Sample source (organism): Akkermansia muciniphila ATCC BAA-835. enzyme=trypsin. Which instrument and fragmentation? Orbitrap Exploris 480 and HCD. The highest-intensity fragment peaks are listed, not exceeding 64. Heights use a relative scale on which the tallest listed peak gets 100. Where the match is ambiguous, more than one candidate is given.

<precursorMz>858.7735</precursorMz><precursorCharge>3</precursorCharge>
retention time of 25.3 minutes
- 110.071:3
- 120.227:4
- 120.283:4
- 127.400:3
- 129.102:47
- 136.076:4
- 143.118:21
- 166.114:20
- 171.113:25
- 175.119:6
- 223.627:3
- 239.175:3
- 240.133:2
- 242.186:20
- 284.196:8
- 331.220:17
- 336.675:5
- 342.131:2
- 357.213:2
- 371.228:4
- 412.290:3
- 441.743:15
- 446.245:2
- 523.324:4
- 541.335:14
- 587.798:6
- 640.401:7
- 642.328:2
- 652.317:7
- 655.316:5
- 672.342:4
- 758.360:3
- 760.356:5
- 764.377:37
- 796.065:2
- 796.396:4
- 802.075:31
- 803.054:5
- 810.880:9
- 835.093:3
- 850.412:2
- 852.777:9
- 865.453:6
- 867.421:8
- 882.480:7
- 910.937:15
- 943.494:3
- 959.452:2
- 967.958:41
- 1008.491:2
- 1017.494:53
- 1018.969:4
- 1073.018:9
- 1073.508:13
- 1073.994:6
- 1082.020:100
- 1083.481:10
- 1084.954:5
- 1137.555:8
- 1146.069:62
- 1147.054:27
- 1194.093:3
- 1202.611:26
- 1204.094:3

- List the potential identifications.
  AVIKEVNSLTSEEYEPLPEDRR - very high

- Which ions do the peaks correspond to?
  immonium Y	136.08
a2	143.12
y2++	166.11
b2	171.11
y1	175.12
y3++	223.63
internal-IK	242.19
b3	284.20
y2	331.22
y5++	336.68
internal-PED	342.13
internal-KEV	357.21
internal-IKE	371.23
b4	412.29
y7++	441.74
y3	446.25
b5-H2O	523.32
b5	541.34
y9++	587.80
b6	640.40
y10++	652.32
y5-NH3	655.32
y5	672.34
y12++	760.36
y19+++	764.38
y20+++	802.08
y13++	810.88
y21+++	835.09
precursor-H2O+++	852.78
y7-NH3	865.45
y14++	867.42
y7	882.48
y15++	910.94
y16-NH3++	959.45
y16++	967.96
y17-H2O++	1008.49
y17++	1017.49
y18-H2O++	1073.02
y18-NH3++	1073.51
y18++	1082.02
y19-NH3++	1137.56
y19++	1146.07
y20-NH3++	1194.09
y20++	1202.61